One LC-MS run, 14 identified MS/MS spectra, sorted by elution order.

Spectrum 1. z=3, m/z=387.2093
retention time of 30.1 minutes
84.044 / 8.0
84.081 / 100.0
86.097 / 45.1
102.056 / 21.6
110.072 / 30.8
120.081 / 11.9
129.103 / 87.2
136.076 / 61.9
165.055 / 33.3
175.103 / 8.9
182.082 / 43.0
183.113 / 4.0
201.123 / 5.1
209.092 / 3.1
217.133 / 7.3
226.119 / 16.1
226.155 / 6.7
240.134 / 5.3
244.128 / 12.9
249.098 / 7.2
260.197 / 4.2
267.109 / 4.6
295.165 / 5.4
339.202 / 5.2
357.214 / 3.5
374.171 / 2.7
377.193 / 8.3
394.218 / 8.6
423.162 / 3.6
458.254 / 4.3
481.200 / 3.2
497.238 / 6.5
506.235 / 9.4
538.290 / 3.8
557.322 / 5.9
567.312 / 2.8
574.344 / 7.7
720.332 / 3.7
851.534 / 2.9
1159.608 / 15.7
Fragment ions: {"y1 +Y": 182.082, "y2 +L": 295.165, "y4 +DK": 538.290, "b3 +KQH": 394.218, "b2-NH3": 240.134, "b3-NH3": 377.193, "b4-NH3": 506.235, "b6-NH3": 720.332, "precursor": 1159.608, "int. DKL": 357.214, "imm E-H2O": 84.044, "imm K-NH3": 84.081, "imm L/I": 86.097, "imm E": 102.056, "imm H": 110.072, "imm Y": 136.076}
Sequences that fit:
1. KQHEVDKLY: confident
Organism: Homo sapiens

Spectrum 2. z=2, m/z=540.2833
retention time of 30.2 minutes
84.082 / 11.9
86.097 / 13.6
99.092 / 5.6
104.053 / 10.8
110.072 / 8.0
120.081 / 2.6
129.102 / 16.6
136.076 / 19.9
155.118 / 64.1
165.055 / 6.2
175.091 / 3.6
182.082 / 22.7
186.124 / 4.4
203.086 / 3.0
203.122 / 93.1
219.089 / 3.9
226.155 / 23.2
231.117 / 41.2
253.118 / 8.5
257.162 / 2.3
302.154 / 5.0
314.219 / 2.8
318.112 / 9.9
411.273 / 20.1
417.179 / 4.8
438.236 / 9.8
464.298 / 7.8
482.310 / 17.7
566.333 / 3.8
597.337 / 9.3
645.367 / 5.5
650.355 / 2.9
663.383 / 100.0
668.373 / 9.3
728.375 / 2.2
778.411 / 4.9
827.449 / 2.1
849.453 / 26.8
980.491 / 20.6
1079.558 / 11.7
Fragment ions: {"y1 +Y": 182.082, "y2 +A": 253.118, "y4 +GK": 438.236, "y5 +K": 566.333, "y6 +P": 663.383, "y7 +D": 778.411, "y8 +A": 849.453, "y9 +M": 980.491, "b2 +VM": 231.117, "b3 +A": 302.154, "b4 +D": 417.179, "b8": 827.449, "a2": 203.122, "precursor": 1079.558, "int. MA-CO": 175.091, "int. KG": 186.124, "int. MA": 203.086, "int. PK": 226.155, "int. GKA": 257.162, "int. KGK": 314.219, "int. MAD": 318.112, "int. PKGK": 411.273, "int. PKGKA": 482.310, "imm K-NH3": 84.082, "imm M": 104.053, "imm Y": 136.076}
Sequences that fit:
1. VMADPKGKAY: confident
Organism: Homo sapiens

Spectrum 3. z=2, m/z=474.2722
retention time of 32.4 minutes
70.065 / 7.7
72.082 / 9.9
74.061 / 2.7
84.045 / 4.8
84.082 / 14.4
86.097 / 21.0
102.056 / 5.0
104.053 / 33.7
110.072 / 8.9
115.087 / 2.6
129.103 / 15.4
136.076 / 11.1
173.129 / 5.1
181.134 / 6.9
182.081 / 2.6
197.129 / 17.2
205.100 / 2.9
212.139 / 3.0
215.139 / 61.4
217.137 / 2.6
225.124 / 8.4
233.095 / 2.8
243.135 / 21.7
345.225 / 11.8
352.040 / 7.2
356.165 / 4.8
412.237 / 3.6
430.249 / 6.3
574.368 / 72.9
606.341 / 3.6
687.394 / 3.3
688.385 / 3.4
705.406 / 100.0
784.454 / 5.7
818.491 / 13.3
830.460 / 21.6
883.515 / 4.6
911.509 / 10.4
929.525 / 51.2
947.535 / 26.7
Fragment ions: {"y3 +RAV": 345.225, "y5 +TK": 574.368, "y6 +M": 705.406, "y7 +L": 818.491, "b2 +EL": 243.135, "b7": 830.460, "y6-H2O": 687.394, "y6-NH3": 688.385, "b2-H2O": 225.124, "b3-H2O": 356.165, "a1": 102.056, "a2": 215.139, "precursor": 947.535, "int. MT-CO": 205.100, "int. MT": 233.095, "imm V": 72.082, "imm T": 74.061, "imm E-H2O": 84.045, "imm K-NH3": 84.082, "imm L/I": 86.097, "imm M": 104.053}
Sequences that fit:
1. ELMTKRAV: confident
Organism: Homo sapiens

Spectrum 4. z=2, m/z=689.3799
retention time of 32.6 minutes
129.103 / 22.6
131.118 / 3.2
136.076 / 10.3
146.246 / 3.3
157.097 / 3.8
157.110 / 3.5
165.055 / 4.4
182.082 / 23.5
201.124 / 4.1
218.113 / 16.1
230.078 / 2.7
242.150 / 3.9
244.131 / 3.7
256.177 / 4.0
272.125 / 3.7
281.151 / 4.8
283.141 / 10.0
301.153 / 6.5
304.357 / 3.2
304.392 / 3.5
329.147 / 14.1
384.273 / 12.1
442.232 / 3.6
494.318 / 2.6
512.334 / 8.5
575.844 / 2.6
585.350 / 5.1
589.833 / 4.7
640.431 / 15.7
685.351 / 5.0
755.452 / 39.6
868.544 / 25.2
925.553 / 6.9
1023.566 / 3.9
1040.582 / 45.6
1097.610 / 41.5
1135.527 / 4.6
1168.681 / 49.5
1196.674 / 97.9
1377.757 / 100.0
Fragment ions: {"y1 +Y": 182.082, "y2 +V": 281.151, "b2 +RV": 256.177, "b3 +K": 384.273, "b4 +Q": 512.334, "b5 +K": 640.431, "b6 +D": 755.452, "b7 +L": 868.544, "b8 +G": 925.553, "b9 +D": 1040.582, "b10 +G": 1097.610, "b11 +V": 1196.674, "b4-H2O": 494.318, "b9-NH3": 1023.566, "b11-H2O 2+": 589.833, "a11": 1168.681, "precursor": 1377.757, "int. GV-CO": 129.103, "int. GV": 157.097, "int. GDG": 230.078, "int. KD": 244.131, "int. DGV": 272.125, "int. GDGV": 329.147, "imm Y": 136.076}
Sequences that fit:
1. RVKQKDLGDGVY: confident
Organism: Homo sapiens

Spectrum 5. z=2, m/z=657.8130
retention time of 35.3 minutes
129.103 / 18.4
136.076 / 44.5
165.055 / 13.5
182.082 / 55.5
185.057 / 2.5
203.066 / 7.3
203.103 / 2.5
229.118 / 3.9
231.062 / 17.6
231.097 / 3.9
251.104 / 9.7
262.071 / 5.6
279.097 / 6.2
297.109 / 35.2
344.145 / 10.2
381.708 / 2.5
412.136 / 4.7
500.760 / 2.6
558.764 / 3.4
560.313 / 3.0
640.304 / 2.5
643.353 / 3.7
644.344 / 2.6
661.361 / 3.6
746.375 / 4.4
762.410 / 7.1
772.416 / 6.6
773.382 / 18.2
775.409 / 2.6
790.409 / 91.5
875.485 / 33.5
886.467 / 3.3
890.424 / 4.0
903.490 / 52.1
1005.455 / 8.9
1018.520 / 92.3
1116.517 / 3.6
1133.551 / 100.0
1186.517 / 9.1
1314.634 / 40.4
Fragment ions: {"y1 +Y": 182.082, "y2 +D": 297.109, "y3 +D": 412.136, "y10": 1186.517, "b5": 560.313, "b6 +T": 661.361, "b7 +E": 790.409, "b8 +L": 903.490, "b9 +D": 1018.520, "b10 +D": 1133.551, "y2-H2O": 279.097, "b6-H2O": 643.353, "b6-NH3": 644.344, "b7-NH3": 773.382, "b8-NH3": 886.467, "b9-H2O 2+": 500.760, "b10-NH3": 1116.517, "b10-NH3 2+": 558.764, "a7": 762.410, "int. DD-CO": 203.066, "int. TT": 203.103, "int. LD": 229.118, "int. DD": 231.062, "int. TE": 231.097, "int. LDD": 344.145, "imm Y": 136.076}
Sequences that fit:
1. KSRSTTELDDY: confident
Organism: Homo sapiens

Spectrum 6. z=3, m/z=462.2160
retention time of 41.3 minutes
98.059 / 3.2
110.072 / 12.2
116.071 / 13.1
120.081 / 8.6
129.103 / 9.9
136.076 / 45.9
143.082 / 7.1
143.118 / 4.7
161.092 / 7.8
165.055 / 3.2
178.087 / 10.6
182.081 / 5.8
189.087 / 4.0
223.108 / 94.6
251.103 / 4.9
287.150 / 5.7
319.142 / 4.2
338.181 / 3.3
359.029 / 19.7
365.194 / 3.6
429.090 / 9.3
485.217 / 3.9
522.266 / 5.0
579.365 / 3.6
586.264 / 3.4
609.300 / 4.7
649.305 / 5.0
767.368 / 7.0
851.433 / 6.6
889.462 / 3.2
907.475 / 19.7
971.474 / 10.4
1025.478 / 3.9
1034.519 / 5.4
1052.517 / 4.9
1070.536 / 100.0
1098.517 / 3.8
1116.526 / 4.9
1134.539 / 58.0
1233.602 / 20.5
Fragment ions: {"y1 +Y": 182.081, "y2 +R": 338.181, "y3 +M(+15.99)": 485.217, "y4 +T": 586.264, "y9": 1134.539, "y10 2+ +Y": 649.305, "b2 +SY": 251.103, "y4-CH4SO": 522.266, "y5-CH4SO": 609.300, "y7-CH4SO": 767.368, "y9-CH4SO": 1070.536, "y9-H2O": 1116.526, "y10-CH4SO": 1233.602, "a2": 223.108, "int. ST-CO": 161.092, "int. ST": 189.087, "imm F": 120.081, "imm Y": 136.076}
Sequences that fit:
1. SYFRASSTM(+15.99)RY: confident
Organism: Homo sapiens

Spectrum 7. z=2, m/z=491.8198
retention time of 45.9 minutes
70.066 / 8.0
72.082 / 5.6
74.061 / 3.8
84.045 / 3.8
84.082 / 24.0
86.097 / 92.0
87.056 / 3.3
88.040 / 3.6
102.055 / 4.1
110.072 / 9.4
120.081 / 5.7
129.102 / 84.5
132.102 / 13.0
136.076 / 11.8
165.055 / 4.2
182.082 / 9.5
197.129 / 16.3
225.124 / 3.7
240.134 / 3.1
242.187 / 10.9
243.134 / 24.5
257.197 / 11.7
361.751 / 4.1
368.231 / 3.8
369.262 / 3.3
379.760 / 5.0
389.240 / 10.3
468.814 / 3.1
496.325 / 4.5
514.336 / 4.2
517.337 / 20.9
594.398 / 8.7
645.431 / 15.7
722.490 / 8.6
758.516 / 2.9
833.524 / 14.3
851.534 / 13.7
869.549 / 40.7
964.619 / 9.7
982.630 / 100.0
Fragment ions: {"y1 +L": 132.102, "y3 +KE": 389.240, "y4 +K": 517.337, "y5 +K": 645.431, "y6 +L": 758.516, "y6 2+": 379.760, "b2 +(-17.03)-QL": 225.124, "b5 +LKK": 594.398, "b6 +K": 722.490, "b6 2+": 361.751, "b7 +E": 851.534, "y2-H2O": 243.134, "b7-H2O": 833.524, "a1": 84.045, "a2": 197.129, "precursor": 982.630, "int. LK": 242.187, "int. KK": 257.197, "int. KKKE": 514.336, "imm K-NH3": 84.082, "imm L/I": 86.097, "imm E": 102.055}
Sequences that fit:
1. (-17.03)-QLLKKKEL: confident
Organism: Homo sapiens

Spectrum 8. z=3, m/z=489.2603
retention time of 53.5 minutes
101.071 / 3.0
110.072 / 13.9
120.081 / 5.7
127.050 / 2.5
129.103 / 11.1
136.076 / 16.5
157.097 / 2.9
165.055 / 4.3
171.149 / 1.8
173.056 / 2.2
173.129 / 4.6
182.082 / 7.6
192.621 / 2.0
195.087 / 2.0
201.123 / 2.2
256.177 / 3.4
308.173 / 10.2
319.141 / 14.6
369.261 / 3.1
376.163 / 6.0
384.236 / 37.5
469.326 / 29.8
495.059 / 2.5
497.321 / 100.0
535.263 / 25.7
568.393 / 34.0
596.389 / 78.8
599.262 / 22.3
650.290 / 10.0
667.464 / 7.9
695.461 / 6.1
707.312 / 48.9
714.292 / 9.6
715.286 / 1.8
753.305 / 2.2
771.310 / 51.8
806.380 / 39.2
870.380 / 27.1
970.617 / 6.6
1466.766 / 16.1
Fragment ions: {"y1 +Y": 182.082, "y5": 599.262, "y6 +D": 714.292, "y7 +G": 771.310, "y8 +V": 870.380, "b2 +RV": 256.177, "b3 +Q": 384.236, "b3 2+": 192.621, "b4 +L": 497.321, "b5 +V": 596.389, "b6 +V": 695.461, "y5-CH4SO": 535.263, "y6-CH4SO": 650.290, "y7-CH4SO": 707.312, "y7-H2O": 753.305, "y8-CH4SO": 806.380, "a4": 469.326, "a5": 568.393, "a6": 667.464, "int. VG-CO": 129.103, "int. VG": 157.097, "int. GD": 173.056, "imm Q": 101.071, "imm Y": 136.076}
Sequences that fit:
1. RVQLVVGDGRM(+15.99)GY: confident
Organism: Homo sapiens

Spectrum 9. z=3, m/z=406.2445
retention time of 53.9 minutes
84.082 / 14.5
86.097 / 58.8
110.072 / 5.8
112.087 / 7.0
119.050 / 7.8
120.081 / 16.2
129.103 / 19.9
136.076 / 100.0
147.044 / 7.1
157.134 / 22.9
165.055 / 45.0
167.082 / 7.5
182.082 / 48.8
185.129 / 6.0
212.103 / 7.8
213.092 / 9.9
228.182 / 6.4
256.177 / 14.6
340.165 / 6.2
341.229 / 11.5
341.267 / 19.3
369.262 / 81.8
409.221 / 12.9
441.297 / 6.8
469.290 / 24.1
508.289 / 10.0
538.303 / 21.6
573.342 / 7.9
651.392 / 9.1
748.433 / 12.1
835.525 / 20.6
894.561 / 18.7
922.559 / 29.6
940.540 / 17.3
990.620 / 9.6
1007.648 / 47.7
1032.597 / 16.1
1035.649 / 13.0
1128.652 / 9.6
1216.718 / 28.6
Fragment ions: {"y1 +Y": 182.082, "y4 +RSL": 538.303, "y5 +I": 651.392, "y6 +P": 748.433, "y8 +RQ": 1032.597, "y9 2+ +L": 573.342, "b2 +AL": 185.129, "b3 +R": 341.229, "b4 +Q": 469.290, "b7 +PIR": 835.525, "b8 +S": 922.559, "b9 +L": 1035.649, "y8-NH3 2+": 508.289, "y9-NH3": 1128.652, "a2": 157.134, "a4": 441.297, "a8": 894.561, "a9": 1007.648, "precursor": 1216.718, "imm L/I": 86.097, "imm R-NH3": 112.087, "imm Y": 136.076}
Sequences that fit:
1. ALRQPIRSLY: confident
Organism: Homo sapiens

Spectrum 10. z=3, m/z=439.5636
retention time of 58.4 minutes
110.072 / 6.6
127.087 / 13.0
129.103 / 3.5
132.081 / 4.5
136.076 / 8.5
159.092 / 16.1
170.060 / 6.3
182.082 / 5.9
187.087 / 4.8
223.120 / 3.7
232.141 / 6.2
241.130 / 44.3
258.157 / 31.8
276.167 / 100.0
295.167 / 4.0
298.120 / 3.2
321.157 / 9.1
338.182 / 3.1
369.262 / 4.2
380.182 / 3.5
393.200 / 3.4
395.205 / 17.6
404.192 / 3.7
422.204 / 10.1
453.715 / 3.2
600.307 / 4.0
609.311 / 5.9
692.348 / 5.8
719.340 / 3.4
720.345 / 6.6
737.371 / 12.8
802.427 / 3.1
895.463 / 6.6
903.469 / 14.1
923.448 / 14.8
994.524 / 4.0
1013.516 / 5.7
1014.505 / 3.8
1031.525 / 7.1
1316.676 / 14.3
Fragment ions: {"y1 +Y": 182.082, "y2 +L": 295.167, "y6": 802.427, "y7 +T": 903.469, "y8 +Q": 1031.525, "y9 2+ +W": 609.311, "y6-NH3 2+": 393.200, "y8-H2O": 1013.516, "y8-NH3": 1014.505, "y9-H2O 2+": 600.307, "a2": 258.157, "precursor": 1316.676, "imm H": 110.072, "imm Y": 136.076, "imm W": 159.092}
Sequences that fit:
1. VWQTVRDHLY: confident
Organism: Homo sapiens

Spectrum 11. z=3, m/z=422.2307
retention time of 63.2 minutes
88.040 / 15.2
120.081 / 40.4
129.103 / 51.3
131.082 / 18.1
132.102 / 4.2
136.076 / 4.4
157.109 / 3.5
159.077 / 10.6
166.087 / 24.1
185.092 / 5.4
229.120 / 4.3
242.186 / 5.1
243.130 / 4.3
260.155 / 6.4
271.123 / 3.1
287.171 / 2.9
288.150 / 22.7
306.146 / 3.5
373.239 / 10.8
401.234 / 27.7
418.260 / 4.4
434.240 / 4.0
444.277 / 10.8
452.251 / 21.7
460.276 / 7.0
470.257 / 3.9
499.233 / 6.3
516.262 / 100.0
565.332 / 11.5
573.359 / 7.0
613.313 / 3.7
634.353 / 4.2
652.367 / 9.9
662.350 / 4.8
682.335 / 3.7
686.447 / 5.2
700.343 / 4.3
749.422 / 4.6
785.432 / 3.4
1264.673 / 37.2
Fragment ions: {"y1 +F": 166.087, "y4 +KGT": 452.251, "y5 +I": 565.332, "y6 +S": 652.367, "y7 +P": 749.422, "b2 +RM": 288.150, "b3 +L": 401.234, "b4 +D": 516.262, "b5 +P": 613.313, "b6 +S": 700.343, "y3-H2O": 306.146, "y4-H2O": 434.240, "y6-H2O": 634.353, "b2-NH3": 271.123, "b4-NH3": 499.233, "b6-H2O": 682.335, "a2": 260.155, "a3": 373.239, "precursor": 1264.673, "int. GT-CO": 131.082, "int. GT": 159.077, "int. PS": 185.092, "int. LD": 229.120, "int. IK": 242.186, "int. KGT": 287.171, "imm D": 88.040, "imm F": 120.081}
Sequences that fit:
1. RMLDPSIKGTF: confident
Organism: Homo sapiens

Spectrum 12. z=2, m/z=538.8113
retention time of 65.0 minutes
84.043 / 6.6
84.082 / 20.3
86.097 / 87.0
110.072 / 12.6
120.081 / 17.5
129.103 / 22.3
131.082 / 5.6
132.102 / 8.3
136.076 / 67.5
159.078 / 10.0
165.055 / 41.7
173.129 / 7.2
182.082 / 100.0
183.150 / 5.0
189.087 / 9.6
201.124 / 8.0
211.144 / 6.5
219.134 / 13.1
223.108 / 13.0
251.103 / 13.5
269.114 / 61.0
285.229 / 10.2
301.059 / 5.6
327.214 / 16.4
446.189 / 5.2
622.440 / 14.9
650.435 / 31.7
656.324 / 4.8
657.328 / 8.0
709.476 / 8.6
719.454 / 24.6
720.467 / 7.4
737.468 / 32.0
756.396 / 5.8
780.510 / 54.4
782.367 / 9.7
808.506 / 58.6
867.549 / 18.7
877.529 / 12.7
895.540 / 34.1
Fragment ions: {"y1 +Y": 182.082, "y2 +S": 269.114, "b3 +AVR": 327.214, "b6 +PLL": 650.435, "b7 +S": 737.468, "b8 +A": 808.506, "b9 +S": 895.540, "y2-H2O": 251.103, "b7-H2O": 719.454, "b9-H2O": 877.529, "a6": 622.440, "a7": 709.476, "a8": 780.510, "a9": 867.549, "int. SA-CO": 131.082, "int. SA": 159.078, "int. LS-CO": 173.129, "int. PL-CO": 183.150, "int. LS": 201.124, "int. PL": 211.144, "imm L/I": 86.097, "imm Y": 136.076}
Sequences that fit:
1. AVRPLLSASY: confident
Organism: Homo sapiens

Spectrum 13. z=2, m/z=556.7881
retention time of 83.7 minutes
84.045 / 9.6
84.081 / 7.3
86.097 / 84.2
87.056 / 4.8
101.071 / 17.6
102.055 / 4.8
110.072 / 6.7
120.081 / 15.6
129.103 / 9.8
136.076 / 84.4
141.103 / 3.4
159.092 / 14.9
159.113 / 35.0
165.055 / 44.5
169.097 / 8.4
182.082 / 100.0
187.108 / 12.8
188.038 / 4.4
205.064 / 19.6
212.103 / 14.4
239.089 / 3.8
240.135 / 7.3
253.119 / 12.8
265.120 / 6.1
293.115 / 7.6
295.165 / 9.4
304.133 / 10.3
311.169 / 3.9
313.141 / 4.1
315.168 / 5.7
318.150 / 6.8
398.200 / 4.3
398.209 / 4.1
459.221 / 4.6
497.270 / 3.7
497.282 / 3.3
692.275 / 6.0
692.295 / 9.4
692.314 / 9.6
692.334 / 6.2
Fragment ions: {"y1 +Y": 182.082, "y2 +L": 295.165, "b2 +SV": 187.108, "b3 +Q": 315.168, "b2-H2O": 169.097, "b4-H2O": 398.200, "b5-H2O": 497.270, "a2": 159.113, "int. GM(+15.99)": 205.064, "int. VGM(+15.99)": 304.133, "int. GM(+15.99)L": 318.150, "imm Q-NH3": 84.045, "imm L/I": 86.097, "imm Q": 101.071, "imm Y": 136.076}
Sequences that fit:
1. SVQTVVGM(+15.99)LY: probable
Organism: Homo sapiens

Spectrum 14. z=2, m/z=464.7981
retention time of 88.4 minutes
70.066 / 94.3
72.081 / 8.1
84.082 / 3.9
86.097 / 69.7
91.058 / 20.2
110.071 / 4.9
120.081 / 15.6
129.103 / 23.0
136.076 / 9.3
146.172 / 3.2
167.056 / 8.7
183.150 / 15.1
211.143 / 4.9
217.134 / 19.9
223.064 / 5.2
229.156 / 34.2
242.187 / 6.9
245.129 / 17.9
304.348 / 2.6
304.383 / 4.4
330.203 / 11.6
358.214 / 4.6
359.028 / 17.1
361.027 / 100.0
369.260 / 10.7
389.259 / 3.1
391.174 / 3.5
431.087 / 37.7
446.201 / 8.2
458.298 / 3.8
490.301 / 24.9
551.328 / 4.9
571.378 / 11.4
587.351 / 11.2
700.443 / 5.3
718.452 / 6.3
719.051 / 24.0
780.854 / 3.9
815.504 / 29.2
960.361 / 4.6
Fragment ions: {"y2 +PL": 229.156, "y3 +T": 330.203, "y4 +K": 458.298, "y5 +I": 571.378, "y6 +F": 718.452, "y7 +P": 815.504, "b2 +LP": 211.143, "b3 +F": 358.214, "b6 +IKT": 700.443, "a2": 183.150, "int. PF-CO": 217.134, "int. IK": 242.187, "int. PF": 245.129, "int. FIK": 389.259, "int. FIKT": 490.301, "imm P": 70.066, "imm K-NH3": 84.082, "imm L/I": 86.097, "imm F": 120.081}
Sequences that fit:
1. LPFIKTPL: confident
Organism: Homo sapiens

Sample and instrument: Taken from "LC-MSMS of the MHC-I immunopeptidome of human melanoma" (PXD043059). Source species: Homo sapiens. Experimental condition: extract: MHC class I immunoprecipitated peptides. The peptides went into the measurement without being digested by a protease. Spectra from orbitrap.